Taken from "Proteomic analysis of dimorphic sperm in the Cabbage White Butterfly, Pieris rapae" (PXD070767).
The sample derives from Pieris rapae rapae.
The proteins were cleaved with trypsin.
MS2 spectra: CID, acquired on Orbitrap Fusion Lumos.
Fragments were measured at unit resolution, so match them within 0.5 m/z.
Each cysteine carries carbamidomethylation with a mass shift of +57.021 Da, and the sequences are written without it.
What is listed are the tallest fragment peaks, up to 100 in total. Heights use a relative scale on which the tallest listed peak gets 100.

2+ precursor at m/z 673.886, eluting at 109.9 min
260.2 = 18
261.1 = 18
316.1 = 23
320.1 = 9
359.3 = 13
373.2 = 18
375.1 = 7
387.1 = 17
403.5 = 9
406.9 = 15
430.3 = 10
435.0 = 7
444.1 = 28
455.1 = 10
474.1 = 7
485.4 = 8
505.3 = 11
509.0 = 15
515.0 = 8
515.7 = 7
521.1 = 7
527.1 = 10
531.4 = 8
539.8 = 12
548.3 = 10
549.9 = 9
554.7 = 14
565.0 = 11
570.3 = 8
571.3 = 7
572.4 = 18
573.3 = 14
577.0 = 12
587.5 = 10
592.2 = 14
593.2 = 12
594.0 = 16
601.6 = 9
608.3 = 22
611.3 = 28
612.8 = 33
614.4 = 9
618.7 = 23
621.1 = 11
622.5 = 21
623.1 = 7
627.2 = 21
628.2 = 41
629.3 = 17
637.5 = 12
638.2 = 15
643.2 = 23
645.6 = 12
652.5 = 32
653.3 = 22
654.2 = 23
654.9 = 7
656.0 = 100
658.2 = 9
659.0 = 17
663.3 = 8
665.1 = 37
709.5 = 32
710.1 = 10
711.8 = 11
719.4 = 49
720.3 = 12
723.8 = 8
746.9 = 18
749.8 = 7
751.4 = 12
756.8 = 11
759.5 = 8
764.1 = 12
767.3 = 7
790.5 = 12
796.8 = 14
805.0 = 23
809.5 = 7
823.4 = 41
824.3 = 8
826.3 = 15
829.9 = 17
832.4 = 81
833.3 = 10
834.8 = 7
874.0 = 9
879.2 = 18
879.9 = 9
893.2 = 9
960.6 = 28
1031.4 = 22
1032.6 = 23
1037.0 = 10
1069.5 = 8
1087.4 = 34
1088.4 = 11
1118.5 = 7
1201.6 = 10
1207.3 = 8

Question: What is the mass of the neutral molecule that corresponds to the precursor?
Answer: First m/z − 1.00728, then × 2: 1345.757 Da.

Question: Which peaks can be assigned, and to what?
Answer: {"y2": 260.2, "b3": 316.1, "y3": 373.2, "b4": 387.1, "y4": 444.1, "b5": 515.0, "y5": 572.4, "b6-NH3": 611.3, "b6": 628.2, "b6 isotope": 629.3, "p-H2O++": 665.1, "y6": 719.4, "y6 isotope": 720.3, "y7": 832.4, "y7 isotope": 833.3, "y8": 960.6, "y9": 1031.4, "b10-H2O": 1069.5, "b10": 1087.4, "b10 isotope": 1088.4}

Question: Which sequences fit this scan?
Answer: SDLAQIFQALLK (prob. 99%)

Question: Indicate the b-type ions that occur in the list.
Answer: b3, b4, b5, b6 and b10.

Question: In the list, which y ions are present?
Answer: y2, y3, y4, y5, y6, y7, y8 and y9.

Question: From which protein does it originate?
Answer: Protein phosphatase PP2A regulatory subunit A (PIBRA_LOCUS12760, A0A9P0TR92, Pieris brassicae), residues 283 to 294; the same sequence is also encoded elsewhere (other genes: 1).